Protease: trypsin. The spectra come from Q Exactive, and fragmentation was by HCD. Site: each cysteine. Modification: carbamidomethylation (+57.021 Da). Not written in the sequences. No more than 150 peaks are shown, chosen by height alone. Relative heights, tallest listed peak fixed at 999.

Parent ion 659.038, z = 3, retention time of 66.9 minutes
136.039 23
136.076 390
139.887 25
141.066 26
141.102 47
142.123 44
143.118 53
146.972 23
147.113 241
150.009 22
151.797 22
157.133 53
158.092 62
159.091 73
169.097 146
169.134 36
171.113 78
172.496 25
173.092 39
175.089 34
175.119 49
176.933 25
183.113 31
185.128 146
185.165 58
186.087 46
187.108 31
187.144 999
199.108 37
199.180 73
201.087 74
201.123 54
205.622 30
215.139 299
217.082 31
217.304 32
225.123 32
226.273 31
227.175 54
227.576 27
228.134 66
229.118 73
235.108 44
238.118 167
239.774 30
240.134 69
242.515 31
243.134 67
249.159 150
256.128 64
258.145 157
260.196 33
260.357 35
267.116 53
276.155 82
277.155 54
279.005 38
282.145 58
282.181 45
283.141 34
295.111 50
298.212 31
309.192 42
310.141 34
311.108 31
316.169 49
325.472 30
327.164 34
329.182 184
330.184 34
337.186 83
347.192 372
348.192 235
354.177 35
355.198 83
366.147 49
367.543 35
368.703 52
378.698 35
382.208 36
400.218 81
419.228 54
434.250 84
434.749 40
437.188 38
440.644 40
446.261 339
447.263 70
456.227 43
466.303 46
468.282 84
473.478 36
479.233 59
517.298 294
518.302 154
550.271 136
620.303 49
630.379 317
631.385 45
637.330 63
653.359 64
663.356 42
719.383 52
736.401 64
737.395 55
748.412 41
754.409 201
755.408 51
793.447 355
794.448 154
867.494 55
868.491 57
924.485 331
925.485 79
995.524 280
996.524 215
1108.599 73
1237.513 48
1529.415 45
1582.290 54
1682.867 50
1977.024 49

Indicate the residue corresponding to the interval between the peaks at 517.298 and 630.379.
The gap is 113.081, which matches leucine or isoleucine (L/I), residue mass 113.084.

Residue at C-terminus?
Lysine (K).

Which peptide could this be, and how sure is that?
TINAPASVLLAMYIAVAEK, probability 0.99

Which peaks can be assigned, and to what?
136.076 imm(Y), 141.102 internal AP-CO, 143.118 internal AV-CO, 147.113 y1, 157.133 internal LA-CO, 158.092 internal NA-CO, 169.097 internal AP, 171.113 internal AV, 173.092 internal AE-CO, 185.128 internal LA, 186.087 internal NA, 187.108 internal SV, 187.144 a2, 199.180 internal LL-CO, 201.087 internal AE, 215.139 b2, 227.175 internal LL, 228.134 internal IN, 238.118 internal PAS-H2O, 240.134 internal APA, 249.159 internal YI-CO, 256.128 internal PAS, 258.145 y2-H2O, 267.116 internal MY-CO, 276.155 y2, 277.155 internal YI, 283.141 internal NAP, 295.111 internal MY, 298.212 internal LLA, 316.169 internal LAM, 327.164 internal APAS, 329.182 b3, 330.184 b3 isotope, 347.192 y3, 348.192 internal YIA, 354.177 internal NAPA, 355.198 internal PASV, 366.147 internal AMY, 382.208 b4-H2O, 400.218 b4, 446.261 y4, 447.263 internal YIAV, 468.282 internal PASVL, 479.233 internal LAMY, 517.298 y5, 518.302 y5 isotope, 630.379 y6, 631.385 y6 isotope, 637.330 b7-H2O, 653.359 p-NH3+++, 736.401 b8-H2O, 754.409 b8, 755.408 b8 isotope, 793.447 y7, 794.448 y7 isotope, 867.494 b9, 868.491 b9 isotope, 924.485 y8, 925.485 y8 isotope, 995.524 y9, 996.524 y9 isotope, 1108.599 y10